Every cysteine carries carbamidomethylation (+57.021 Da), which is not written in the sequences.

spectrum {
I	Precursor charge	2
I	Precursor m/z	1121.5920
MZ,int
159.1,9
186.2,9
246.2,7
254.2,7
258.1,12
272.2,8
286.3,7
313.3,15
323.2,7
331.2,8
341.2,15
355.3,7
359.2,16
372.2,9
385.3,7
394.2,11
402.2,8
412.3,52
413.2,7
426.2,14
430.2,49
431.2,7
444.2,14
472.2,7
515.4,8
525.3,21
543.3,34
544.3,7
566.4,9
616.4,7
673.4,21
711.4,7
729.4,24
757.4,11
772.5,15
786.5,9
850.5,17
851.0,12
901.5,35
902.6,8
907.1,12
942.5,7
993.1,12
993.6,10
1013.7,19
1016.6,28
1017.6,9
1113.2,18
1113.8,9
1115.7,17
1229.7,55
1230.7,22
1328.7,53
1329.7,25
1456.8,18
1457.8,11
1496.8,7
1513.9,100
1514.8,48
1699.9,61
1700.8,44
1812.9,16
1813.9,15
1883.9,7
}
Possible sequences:
1. SVVGSGSWQRVNAQTAVRSPR: 0.90
Calculated mass: 2241.1727 Da
Precursor mass error: -1.4 ppm
Matched intensity: 41%
Bonds covered: 7 of 20
Protein: Myomesin-2 (MYOM2, P54296)
Protein positions: 549-569
Taxon: Homo sapiens
Order taken from the database: S1-V3, G4-S5, G6-A13, T15-V17, P20-R21
Fragment assignments: y2 (272.2) | y3 (359.2) | y4 (515.4) | y7 (786.5) | y16 (1812.9) | y16^2 (907.1) | b3 (286.3) | b5 (430.2) | b13 (1328.7) | b14 (1456.8) | b18 (1883.9) | b18^2 (942.5) | y2-18 (254.2) | y3-18 (341.2) | b5-18 (412.3) | a3 (258.1) | a5 (402.2) | a12 (1229.7) | a17 (1699.9) | b5 isotope (431.2) | b13 isotope (1329.7) | b14 isotope (1457.8) | y16 isotope (1813.9)

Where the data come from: The sample was prepared from Homo sapiens. Sample details: material: cervical cytology cells (ThinPrep liquid-based sample); method: Orbitrap Fusion Lumos, DDA. Enzyme used for proteolysis: trypsin. MS2 resolution: low (0.5 m/z tolerance).